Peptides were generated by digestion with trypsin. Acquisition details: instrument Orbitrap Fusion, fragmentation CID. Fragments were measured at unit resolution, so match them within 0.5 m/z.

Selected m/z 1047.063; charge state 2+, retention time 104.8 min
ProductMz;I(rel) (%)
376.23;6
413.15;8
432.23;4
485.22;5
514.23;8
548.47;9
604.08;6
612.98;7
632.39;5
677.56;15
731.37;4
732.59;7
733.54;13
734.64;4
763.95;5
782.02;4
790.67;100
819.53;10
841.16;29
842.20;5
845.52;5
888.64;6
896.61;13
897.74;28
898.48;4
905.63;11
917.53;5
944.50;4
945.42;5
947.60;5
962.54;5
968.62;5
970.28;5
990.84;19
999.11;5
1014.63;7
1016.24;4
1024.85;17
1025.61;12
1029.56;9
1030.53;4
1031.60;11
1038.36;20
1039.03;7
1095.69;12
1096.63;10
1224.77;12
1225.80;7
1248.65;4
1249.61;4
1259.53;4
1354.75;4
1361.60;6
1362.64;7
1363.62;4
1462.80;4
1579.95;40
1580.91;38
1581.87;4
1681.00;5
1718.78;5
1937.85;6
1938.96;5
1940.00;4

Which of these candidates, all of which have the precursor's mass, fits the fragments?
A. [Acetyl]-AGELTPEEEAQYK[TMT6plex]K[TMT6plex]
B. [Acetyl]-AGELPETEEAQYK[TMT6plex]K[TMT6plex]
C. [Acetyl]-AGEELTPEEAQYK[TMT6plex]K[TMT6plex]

A: [Acetyl]-AGELTPEEEAQYK[TMT6plex]K[TMT6plex]. b and y ions matched to peaks: 15 for A, 12 for B and 9 for C.

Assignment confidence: very strong
Annotation:
790.67 y9++
1579.95 y9
1580.91 y9 isotope
841.16 y10++
897.74 y11++
1038.36 precursor-H2O++
990.84 y13++
1024.85 y4
677.56 y7++
896.61 y3
733.54 y2
1224.77 y6
1095.69 y5
1096.63 y5 isotope
413.15 b4
514.23 b5
1225.80 y6 isotope
376.23 y1
1681.00 y10
734.64 y2 isotope